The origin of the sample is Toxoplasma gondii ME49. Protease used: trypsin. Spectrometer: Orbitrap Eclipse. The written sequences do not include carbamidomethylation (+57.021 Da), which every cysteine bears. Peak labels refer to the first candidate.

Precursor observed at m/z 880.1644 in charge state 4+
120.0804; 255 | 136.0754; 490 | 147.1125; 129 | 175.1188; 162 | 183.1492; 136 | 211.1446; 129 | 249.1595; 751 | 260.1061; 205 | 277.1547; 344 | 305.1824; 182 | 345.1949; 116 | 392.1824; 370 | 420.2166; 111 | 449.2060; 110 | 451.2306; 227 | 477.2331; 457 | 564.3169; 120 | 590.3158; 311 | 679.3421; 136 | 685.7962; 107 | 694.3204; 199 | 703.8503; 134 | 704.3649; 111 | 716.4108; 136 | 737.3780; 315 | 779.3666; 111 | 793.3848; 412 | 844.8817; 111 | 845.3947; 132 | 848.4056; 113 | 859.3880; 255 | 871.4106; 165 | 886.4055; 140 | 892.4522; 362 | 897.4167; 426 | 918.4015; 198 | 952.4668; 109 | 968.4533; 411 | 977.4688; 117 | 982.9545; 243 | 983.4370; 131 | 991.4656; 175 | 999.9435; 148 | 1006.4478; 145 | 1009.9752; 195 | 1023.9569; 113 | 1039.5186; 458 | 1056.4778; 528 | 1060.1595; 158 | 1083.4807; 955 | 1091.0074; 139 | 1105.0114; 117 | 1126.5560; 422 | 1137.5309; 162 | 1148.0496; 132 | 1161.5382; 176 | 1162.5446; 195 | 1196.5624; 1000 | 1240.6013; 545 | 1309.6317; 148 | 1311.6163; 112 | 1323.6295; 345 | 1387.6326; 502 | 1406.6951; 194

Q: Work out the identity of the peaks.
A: 147.1125 -> y1, 305.1824 -> y3, 420.2166 -> y4, 477.2331 -> y5, 590.3158 -> y6, 737.3780 -> y7, 897.4167 -> y8, 449.2060 -> y8++, 968.4533 -> y9, 1083.4807 -> y10, 1196.5624 -> y11, 1309.6317 -> y12, 1406.6951 -> y13, 703.8503 -> y13++, 277.1547 -> b2, 392.1824 -> b3, 1161.5382 -> b10, 982.9545 -> b16++, 1056.4778 -> b17++, 1105.0114 -> b18++, 249.1595 -> a2, 183.1492 -> internal-PL-CO, 211.1446 -> internal-PL, 120.0804 -> Imm-F, 136.0754 -> Imm-Y, 1162.5446 -> b10 iso1

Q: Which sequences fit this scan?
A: IYDVDANEQLHKFEFDM[+15.9949]PLLDACFLGDSAK [almost certain]

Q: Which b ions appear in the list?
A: b2, b3, b10, b16, b17 and b18.

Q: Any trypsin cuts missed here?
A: 1 missed, following K12.

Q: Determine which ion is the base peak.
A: Identity of m/z 1196.5624: y11 - the last 11 residues (LDACFLGDSAK), charge 1+.

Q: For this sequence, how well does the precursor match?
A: The m/z calculates to 880.1627, so the error is +1.9 ppm.